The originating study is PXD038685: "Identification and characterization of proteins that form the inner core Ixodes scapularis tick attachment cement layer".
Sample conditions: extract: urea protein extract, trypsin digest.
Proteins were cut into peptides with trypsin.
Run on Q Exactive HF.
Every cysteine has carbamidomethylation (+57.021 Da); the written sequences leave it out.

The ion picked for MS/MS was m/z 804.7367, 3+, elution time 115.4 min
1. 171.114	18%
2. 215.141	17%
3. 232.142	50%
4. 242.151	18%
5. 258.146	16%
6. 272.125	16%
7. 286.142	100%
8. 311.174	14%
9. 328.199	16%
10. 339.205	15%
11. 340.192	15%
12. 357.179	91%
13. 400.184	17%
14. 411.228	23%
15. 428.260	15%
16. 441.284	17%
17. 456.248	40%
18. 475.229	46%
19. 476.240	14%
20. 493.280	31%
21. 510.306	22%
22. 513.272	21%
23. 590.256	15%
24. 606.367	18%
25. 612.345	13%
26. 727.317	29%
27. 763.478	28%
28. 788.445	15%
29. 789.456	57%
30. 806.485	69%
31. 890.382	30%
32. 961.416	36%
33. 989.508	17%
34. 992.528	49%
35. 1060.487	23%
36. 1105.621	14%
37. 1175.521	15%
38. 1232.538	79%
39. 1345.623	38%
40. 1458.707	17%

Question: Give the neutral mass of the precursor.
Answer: First m/z − 1.00728, then × 3: 2411.188 Da.

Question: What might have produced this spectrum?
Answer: {"DGLAVVGAEAALLGDVAYHDGADGR": "very high"}

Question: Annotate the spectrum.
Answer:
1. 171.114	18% int(GL)
2. 215.141	17% ?
3. 232.142	50% y2
4. 242.151	18% int(GLA)
5. 258.146	16% a3
6. 272.125	16% int(AEA)
7. 286.142	100% b3
8. 311.174	14% ?
9. 328.199	16% ?
10. 339.205	15% ?
11. 340.192	15% ?
12. 357.179	91% b4
13. 400.184	17% ?
14. 411.228	23% ?
15. 428.260	15% ?
16. 441.284	17% ?
17. 456.248	40% b5
18. 475.229	46% y5
19. 476.240	14% ?
20. 493.280	31% ?
21. 510.306	22% ?
22. 513.272	21% ?
23. 590.256	15% y6
24. 606.367	18% ?
25. 612.345	13% b7
26. 727.317	29% y7
27. 763.478	28% ?
28. 788.445	15% ?
29. 789.456	57% ?
30. 806.485	69% ?
31. 890.382	30% y8
32. 961.416	36% y9
33. 989.508	17% ?
34. 992.528	49% ?
35. 1060.487	23% y10
36. 1105.621	14% ?
37. 1175.521	15% y11
38. 1232.538	79% y12
39. 1345.623	38% y13
40. 1458.707	17% y14